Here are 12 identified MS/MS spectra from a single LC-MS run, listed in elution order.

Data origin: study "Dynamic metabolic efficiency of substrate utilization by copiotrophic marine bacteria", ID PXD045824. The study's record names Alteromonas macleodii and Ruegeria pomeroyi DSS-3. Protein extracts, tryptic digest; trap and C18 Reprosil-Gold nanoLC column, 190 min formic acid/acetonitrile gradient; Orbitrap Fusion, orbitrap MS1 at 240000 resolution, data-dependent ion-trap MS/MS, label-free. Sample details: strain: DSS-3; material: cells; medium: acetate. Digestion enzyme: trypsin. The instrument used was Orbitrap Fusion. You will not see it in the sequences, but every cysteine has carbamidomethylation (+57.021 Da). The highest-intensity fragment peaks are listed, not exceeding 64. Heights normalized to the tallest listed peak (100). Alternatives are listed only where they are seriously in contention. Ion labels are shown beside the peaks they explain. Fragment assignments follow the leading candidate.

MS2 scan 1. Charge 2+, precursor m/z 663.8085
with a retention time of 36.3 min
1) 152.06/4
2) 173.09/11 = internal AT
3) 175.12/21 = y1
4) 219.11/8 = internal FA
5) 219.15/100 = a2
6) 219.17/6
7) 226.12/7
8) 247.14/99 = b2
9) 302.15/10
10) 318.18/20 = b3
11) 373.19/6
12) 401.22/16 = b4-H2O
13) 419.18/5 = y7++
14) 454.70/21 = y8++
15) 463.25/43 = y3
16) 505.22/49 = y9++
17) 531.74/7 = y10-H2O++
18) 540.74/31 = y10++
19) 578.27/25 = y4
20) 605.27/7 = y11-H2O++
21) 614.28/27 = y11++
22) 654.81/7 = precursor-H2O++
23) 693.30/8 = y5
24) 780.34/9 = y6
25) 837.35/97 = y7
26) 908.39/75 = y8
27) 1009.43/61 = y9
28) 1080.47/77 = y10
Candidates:
1. VFATAGSDDKCR 99%
Intensity explained: 96%; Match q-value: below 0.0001; Residues the ladder does not order: K10-C11

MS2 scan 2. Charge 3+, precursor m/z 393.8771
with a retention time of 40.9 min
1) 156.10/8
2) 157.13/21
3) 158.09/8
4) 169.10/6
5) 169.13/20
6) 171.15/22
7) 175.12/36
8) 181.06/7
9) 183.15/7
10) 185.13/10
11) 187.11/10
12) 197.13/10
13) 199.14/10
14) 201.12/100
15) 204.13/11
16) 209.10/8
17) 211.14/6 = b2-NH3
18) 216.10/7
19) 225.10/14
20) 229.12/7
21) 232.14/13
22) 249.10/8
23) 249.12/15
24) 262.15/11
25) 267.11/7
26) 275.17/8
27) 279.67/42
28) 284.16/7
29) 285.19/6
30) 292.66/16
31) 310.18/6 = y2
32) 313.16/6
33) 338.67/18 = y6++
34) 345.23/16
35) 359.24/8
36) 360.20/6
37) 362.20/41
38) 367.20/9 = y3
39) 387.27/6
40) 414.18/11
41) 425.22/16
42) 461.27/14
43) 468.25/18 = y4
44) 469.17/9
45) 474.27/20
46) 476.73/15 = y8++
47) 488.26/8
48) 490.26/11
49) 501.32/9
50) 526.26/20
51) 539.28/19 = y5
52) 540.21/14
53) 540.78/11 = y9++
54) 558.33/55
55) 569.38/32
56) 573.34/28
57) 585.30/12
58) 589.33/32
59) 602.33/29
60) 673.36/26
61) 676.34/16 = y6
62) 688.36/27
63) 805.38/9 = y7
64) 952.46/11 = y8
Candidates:
1. VKFEHATGYK 90%
Intensity explained: 13%; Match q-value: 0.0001; Residues the ladder does not order: Y9-K10
Looks chimeric with: SHDEALTYSR, charge 3, m/z 393.52; its peaks: 175.12 = y1, 225.10 = b2, 262.15 = y2, 425.22 = y3, 469.17 = b4, 526.26 = y4, 540.21 = b5

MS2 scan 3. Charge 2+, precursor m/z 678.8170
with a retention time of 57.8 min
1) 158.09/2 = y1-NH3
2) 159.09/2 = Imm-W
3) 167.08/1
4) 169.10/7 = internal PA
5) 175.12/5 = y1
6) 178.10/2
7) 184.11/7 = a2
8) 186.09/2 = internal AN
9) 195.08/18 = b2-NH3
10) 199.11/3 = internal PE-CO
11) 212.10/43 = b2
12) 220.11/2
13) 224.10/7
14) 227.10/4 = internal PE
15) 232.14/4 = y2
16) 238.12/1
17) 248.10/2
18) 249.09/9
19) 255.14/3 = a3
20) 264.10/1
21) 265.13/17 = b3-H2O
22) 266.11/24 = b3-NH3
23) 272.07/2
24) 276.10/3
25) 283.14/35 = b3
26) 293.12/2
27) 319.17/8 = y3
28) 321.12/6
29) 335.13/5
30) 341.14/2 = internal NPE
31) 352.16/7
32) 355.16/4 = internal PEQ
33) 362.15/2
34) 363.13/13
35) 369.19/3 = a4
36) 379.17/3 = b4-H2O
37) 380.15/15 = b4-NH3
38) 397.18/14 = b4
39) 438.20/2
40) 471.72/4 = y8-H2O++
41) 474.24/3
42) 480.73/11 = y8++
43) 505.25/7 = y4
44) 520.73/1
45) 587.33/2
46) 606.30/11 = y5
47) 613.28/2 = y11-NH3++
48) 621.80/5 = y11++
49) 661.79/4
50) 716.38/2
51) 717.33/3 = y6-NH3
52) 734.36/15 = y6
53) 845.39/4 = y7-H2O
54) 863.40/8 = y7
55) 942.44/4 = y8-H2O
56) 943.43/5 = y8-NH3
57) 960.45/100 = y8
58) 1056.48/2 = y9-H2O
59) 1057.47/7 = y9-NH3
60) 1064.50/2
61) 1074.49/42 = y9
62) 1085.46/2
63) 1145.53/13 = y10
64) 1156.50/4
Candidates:
1. NPANPEQTWSGR 99%
Intensity explained: 84%; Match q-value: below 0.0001; Residues the ladder does not order: none

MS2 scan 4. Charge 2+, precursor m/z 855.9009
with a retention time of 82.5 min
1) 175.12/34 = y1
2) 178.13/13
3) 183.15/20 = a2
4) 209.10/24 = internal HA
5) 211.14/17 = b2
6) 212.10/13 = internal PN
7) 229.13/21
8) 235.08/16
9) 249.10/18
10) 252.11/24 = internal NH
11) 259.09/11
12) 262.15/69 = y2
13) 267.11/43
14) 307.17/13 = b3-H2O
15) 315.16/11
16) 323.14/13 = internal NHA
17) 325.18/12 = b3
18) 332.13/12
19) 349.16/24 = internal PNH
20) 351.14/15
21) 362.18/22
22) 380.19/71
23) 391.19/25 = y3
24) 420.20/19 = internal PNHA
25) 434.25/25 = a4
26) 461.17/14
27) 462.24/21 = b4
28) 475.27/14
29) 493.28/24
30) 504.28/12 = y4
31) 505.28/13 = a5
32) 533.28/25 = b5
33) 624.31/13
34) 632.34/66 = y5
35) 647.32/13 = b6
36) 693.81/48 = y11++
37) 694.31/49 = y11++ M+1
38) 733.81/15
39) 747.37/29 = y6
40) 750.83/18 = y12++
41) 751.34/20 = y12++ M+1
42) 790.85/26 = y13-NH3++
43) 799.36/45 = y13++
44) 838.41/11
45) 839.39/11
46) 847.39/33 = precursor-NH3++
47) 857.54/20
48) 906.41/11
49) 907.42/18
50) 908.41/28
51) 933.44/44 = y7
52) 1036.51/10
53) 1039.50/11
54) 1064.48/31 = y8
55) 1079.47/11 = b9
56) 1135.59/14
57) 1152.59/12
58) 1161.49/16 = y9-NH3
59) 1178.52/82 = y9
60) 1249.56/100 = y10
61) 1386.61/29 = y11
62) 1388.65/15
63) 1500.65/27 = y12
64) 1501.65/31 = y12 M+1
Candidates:
1. LPNHANMWDQIESR 99%
Intensity explained: 69%; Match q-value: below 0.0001; Residues the ladder does not order: none

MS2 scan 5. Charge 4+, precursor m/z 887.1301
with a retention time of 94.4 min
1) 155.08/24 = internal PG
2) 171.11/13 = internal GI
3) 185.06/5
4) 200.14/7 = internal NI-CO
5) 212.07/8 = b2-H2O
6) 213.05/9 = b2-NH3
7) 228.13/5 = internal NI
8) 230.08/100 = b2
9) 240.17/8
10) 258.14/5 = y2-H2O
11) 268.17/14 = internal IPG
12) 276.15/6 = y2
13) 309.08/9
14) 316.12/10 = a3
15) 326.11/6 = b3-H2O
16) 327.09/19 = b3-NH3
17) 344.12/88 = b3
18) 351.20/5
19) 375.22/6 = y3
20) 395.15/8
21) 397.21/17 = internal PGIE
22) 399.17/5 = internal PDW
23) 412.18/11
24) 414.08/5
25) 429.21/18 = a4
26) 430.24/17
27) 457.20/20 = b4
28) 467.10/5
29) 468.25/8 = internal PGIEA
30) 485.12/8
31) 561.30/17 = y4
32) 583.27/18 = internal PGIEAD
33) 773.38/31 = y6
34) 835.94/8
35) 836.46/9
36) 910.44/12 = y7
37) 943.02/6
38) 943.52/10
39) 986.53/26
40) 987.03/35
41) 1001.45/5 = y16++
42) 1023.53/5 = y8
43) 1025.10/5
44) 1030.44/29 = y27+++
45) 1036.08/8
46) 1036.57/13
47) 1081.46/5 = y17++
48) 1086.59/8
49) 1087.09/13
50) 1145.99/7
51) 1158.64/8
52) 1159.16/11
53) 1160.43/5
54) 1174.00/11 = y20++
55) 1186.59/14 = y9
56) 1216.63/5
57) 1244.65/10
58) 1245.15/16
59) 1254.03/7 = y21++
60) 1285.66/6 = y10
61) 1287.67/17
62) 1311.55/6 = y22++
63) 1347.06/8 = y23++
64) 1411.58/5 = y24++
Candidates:
1. DNNIPGIEADCGGACACSTCHVYIHPDWVEK 99%
Intensity explained: 65%; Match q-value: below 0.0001; Residues the ladder does not order: D1-N2, P5-I7, G12-A14, A16-H21, P26-D27, E30-K31

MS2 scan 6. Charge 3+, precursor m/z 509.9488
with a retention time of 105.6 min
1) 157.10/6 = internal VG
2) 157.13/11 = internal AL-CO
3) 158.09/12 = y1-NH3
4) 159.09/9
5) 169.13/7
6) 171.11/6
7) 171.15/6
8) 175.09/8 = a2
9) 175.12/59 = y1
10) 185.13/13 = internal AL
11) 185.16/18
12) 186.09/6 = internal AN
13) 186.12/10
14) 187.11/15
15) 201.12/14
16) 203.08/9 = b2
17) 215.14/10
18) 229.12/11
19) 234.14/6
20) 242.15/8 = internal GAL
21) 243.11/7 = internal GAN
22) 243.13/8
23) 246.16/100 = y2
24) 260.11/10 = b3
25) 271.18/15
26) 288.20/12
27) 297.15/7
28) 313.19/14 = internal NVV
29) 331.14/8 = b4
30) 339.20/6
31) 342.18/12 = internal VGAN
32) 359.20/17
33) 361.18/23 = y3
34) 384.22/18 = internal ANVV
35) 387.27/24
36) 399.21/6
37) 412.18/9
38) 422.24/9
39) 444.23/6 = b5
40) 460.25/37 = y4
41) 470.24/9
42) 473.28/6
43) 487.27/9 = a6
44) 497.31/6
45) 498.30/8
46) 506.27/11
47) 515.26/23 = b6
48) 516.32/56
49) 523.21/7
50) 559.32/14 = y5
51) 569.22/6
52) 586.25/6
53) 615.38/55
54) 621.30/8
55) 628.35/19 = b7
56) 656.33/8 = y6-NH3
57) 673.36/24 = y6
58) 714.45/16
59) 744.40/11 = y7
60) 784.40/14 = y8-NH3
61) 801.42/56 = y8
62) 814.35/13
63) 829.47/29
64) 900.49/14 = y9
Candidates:
1. MAGALALVGANVVDAR 99%
Intensity explained: 55%; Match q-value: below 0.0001; Residues the ladder does not order: M1-A2
Looks chimeric with: LEDGNGLDVVEVLR, charge 3, m/z 509.93; its peaks: 243.13 = b2, 288.20 = y2, 387.27 = y3, 516.32 = y4, 586.25 = b6, 615.38 = y5, 714.45 = y6, 829.47 = y7

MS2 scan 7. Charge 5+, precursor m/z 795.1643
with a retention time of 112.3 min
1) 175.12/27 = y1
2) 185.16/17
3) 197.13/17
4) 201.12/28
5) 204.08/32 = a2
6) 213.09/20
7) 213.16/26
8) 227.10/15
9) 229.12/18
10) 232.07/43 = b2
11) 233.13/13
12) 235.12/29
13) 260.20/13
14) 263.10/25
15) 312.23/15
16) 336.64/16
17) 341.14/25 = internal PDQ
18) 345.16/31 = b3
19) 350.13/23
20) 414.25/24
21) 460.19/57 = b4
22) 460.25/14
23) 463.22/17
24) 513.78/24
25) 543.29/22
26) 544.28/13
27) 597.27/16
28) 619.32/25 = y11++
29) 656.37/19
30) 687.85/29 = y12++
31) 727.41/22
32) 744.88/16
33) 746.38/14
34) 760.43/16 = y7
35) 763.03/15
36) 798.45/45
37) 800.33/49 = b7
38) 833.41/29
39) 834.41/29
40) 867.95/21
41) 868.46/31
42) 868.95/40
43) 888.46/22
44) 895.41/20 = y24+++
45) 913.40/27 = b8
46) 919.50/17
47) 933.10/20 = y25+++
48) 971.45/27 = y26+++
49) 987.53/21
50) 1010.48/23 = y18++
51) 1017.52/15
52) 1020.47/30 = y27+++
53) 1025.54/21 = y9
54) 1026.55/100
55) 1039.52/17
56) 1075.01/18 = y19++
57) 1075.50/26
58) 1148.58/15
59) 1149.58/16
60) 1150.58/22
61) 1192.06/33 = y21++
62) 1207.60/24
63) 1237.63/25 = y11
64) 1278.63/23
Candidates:
1. CALDPDQLFDLDADPHEMTNLADHPDHQGTVQSLR 90%
Intensity explained: 36%; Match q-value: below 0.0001; Residues the ladder does not order: C1-A2, P5-Q7, D12-D14, P15-H16, M18-D23, P25-D26, H27-Q28, G29-L34

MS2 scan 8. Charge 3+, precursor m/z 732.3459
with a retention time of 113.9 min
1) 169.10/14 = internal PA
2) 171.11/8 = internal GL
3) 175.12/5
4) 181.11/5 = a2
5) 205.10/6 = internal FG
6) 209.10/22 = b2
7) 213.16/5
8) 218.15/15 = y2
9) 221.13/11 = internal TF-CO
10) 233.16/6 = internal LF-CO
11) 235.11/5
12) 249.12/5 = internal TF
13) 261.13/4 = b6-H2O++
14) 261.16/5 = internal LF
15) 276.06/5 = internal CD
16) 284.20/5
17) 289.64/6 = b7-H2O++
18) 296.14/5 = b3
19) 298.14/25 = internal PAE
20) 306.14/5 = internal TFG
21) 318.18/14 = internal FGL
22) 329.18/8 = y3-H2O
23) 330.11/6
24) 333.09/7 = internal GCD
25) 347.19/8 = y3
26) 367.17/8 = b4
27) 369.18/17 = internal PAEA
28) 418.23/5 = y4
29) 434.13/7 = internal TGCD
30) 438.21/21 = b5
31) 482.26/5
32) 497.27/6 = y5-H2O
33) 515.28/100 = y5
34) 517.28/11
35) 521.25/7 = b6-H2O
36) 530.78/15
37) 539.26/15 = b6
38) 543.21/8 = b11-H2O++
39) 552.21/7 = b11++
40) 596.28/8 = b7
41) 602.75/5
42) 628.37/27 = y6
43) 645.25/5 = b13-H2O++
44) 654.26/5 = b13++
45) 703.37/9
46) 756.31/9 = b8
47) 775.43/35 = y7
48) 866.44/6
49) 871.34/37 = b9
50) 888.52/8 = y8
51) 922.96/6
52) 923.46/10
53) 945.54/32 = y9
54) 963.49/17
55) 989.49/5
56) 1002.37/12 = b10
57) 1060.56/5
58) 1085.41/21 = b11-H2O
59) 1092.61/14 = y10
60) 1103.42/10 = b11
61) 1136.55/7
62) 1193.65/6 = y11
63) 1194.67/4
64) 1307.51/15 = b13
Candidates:
1. HASAATGCDMTFGLFLPAEAK 99%
Intensity explained: 83%; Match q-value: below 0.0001; Residues the ladder does not order: H1-A2, A20-K21
Looks chimeric with: SNFLLHYNFPPYSVGEVGR, charge 3, m/z 732.70; its peaks: 175.12 = y1, 703.37 = y7, 866.44 = y8, 963.49 = y9, 989.49 = b8, 1136.55 = b9

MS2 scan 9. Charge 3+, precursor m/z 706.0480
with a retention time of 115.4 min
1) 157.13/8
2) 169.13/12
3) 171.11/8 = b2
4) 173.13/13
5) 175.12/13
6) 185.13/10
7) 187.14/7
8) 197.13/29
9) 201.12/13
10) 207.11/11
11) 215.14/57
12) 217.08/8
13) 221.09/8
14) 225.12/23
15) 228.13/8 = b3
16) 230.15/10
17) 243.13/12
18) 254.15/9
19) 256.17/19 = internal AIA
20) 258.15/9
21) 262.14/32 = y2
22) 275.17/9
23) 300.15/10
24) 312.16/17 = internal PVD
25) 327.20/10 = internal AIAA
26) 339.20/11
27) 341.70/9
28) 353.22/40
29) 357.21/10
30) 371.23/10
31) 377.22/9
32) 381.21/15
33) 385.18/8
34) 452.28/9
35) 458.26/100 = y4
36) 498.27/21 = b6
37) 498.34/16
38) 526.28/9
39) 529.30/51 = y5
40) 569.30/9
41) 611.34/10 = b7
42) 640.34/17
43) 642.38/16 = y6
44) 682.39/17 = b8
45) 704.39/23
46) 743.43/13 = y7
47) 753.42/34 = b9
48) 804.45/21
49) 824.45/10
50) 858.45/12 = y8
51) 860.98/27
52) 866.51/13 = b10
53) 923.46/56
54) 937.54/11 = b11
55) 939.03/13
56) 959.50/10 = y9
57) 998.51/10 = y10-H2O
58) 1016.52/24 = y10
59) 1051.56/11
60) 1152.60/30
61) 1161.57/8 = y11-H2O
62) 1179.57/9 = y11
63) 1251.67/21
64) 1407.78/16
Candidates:
1. IGGAQAIAALAYGTDTIAPVDK 99%
Intensity explained: 40%; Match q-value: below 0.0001; Residues the ladder does not order: I1-G2, A4-A6, P19-V20, D21-K22

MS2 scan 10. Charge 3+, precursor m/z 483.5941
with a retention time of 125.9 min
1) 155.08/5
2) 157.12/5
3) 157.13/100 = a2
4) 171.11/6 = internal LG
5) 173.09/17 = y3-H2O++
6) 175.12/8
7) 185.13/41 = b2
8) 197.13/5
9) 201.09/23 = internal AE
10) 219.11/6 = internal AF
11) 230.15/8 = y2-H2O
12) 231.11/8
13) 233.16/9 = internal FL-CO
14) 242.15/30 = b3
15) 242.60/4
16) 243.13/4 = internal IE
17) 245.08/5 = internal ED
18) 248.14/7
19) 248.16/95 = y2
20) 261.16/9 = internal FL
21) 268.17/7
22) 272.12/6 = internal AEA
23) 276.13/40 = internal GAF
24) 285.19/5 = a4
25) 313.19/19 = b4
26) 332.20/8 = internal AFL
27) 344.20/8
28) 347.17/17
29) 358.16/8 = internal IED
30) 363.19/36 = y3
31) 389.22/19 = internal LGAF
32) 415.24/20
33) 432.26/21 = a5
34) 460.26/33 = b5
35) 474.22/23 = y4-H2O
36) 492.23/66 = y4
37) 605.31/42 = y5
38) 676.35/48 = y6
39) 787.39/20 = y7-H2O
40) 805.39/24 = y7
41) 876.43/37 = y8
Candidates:
1. ALGAFLAEAIEDTK 99%
Intensity explained: 90%; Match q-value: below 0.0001; Residues the ladder does not order: A1-L2, T13-K14

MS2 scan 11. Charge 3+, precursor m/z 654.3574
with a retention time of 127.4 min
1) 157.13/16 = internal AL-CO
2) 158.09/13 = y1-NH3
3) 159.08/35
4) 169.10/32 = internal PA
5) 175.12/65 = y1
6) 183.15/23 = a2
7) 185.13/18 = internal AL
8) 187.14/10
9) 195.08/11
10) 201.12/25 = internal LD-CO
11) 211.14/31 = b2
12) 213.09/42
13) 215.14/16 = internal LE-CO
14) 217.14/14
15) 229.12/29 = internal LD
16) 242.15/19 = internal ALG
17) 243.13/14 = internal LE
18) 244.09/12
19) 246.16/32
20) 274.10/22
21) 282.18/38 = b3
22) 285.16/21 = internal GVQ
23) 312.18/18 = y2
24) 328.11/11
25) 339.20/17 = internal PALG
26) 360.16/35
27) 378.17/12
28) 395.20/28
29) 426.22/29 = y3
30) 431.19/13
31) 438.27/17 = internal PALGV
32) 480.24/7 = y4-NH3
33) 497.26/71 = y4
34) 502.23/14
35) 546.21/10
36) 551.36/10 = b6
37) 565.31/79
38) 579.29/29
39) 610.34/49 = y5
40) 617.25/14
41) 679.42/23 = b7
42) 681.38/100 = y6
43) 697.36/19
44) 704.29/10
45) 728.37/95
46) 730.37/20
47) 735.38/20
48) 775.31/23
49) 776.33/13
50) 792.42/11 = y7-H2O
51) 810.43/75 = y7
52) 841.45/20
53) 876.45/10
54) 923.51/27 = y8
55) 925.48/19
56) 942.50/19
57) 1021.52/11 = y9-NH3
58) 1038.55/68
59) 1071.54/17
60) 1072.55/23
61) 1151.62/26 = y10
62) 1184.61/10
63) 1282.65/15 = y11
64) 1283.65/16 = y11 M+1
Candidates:
1. LPALGVQMLDLEALANHR 99%
Intensity explained: 52%; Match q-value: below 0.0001; Residues the ladder does not order: L1-P2, L4-V6, L9-D10
Looks chimeric with: SADPDFAAIETLYGIGYR, charge 3, m/z 653.65; its peaks: 159.08 = b2, 274.10 = b3, 395.20 = y3, 565.31 = y5, 704.29 = b7, 728.37 = y6, 841.45 = y7, 942.50 = y8, 1071.54 = y9

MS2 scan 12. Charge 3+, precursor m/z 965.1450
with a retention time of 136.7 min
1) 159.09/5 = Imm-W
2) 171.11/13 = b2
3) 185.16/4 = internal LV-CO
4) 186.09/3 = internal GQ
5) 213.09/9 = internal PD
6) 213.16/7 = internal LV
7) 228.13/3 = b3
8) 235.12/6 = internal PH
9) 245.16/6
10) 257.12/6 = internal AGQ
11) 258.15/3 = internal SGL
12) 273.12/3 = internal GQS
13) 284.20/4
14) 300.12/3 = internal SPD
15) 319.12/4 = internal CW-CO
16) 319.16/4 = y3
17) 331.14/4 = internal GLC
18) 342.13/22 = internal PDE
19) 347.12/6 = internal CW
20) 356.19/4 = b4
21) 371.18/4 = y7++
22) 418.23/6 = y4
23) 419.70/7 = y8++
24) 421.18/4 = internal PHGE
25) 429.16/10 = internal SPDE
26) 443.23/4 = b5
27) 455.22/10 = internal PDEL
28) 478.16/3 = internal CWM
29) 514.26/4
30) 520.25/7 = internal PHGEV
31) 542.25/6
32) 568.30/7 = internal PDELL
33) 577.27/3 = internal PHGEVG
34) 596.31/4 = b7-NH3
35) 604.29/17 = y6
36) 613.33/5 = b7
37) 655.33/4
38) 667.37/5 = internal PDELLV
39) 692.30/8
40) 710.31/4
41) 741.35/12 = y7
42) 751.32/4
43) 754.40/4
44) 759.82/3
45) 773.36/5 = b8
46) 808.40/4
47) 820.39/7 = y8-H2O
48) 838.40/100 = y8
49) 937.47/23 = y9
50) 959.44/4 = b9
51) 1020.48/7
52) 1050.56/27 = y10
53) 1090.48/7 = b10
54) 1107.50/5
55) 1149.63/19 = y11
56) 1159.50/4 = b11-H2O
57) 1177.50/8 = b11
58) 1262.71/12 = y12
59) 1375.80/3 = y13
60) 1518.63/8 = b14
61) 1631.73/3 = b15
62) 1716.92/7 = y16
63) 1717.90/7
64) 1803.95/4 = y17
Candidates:
1. VAGQSGLCWMSPDELLVLVPHGEVGDK 99%
Intensity explained: 87%; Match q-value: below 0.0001; Residues the ladder does not order: V1-A2, G6-L7, P12-E14, G22-E23, G25-K27